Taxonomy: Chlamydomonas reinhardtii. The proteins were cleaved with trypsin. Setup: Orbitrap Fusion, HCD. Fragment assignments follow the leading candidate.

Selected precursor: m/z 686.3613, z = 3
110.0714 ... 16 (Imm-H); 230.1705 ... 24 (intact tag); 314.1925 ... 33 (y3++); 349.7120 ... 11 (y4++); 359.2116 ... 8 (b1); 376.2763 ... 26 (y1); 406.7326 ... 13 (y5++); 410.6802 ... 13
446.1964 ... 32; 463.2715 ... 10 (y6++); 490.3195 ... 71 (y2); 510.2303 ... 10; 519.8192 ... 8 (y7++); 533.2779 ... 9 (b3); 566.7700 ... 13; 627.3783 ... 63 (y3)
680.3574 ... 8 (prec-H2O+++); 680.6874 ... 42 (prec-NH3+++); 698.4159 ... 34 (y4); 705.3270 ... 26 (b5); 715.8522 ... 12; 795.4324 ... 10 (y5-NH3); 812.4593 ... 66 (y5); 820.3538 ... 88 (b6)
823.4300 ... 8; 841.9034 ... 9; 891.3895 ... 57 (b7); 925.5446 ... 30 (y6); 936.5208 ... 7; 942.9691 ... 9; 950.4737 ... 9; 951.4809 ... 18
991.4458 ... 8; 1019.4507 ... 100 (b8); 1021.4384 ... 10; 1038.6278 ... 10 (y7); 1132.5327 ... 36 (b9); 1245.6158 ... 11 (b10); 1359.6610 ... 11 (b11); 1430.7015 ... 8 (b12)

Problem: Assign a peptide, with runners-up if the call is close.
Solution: (tmt)-ESSGDDAQLLNAHNK(tmt) (secure, 99%)

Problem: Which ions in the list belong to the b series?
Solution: b1, b3, b5, b6, b7, b8, b9, b10, b11 and b12.